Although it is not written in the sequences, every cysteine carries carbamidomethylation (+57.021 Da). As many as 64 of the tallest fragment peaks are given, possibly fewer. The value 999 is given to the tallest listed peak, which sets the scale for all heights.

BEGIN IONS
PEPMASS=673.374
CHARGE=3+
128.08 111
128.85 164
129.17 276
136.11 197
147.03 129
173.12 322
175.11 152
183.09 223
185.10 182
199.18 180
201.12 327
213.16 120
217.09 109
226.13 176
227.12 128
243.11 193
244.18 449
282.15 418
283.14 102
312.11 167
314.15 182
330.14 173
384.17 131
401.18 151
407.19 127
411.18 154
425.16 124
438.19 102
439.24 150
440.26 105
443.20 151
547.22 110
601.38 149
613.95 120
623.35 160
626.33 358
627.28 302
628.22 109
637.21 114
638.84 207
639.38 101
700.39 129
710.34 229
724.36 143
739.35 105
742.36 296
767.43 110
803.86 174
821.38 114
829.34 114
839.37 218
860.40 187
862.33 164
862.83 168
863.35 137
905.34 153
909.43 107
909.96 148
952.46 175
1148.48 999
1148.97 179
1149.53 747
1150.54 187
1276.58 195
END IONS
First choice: VTVLESLKPVLESSEYPK (prob. 0.99)
Modified residues: none; Molecular formula: C92H152N20O30; Calculated monoisotopic mass: 2017.0983 Da; Bond coverage: 10 of 17
Peaks accounted for: 136.11 is imm(Y); 147.03 is y1; 173.12 is a2; 183.09 is b2-H2O; 201.12 is b2; 226.13 is y2-H2O; 244.18 is y2; 282.15 is b3-H2O; 312.11 is y5++; 407.19 is y3; 601.38 is a6; 623.35 is y5; 638.84 is y11++; 710.34 is y6; 724.36 is b7-H2O; 742.36 is b7 or b14++; 821.38 is y7-H2O; 839.37 is y7; 909.96 is y16++; 952.46 is y8; 1148.48 is y10; 1276.58 is y11

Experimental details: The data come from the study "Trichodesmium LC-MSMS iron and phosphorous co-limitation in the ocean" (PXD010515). Source species: Trichodesmium erythraeum IMS101. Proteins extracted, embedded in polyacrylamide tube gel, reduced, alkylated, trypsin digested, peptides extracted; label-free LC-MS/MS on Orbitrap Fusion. Experimental condition: strain: IMS101. The peptides result from digestion with trypsin. Acquisition was done on Orbitrap Fusion. Fragments were measured at unit resolution, so match them within 0.5 m/z.